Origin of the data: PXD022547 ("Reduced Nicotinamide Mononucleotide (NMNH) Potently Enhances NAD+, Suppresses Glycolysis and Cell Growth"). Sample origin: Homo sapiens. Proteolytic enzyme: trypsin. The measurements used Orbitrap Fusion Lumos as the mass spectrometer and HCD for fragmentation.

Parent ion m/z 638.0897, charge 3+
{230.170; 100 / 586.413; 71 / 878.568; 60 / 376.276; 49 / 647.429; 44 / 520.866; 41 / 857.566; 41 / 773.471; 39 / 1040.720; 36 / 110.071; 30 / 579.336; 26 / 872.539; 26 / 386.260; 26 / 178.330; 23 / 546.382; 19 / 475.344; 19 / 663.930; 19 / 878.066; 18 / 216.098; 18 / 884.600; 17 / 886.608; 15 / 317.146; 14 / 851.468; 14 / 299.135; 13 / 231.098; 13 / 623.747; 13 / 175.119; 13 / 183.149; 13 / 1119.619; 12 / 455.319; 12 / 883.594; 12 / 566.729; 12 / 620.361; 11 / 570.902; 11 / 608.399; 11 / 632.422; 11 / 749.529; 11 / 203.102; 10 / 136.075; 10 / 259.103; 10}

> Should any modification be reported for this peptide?
Yes, it has a TMT 6/10/11-plex tag on K5, a TMT 6/10/11-plex tag on K8 and a TMT 6/10/11-plex tag on K11.

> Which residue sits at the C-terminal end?
Lysine, written K.

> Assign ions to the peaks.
{"230.170": "whole tag", "586.413": "y3", "376.276": "y1", "520.866": "y5^2+", "773.471": "b5", "1040.720": "y5", "872.539": "b6", "663.930": "b8^2+", "216.098": "b2", "317.146": "b3", "299.135": "b3-H2O"}

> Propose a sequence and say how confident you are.
  TNTVK[+229.1629]VPK[+229.1629]PIK[+229.1629] 99%

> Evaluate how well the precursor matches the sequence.
The error is -0.9 ppm, given a calculated m/z of 638.0903.

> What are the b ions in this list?
b2, b3, b5, b6 and b8.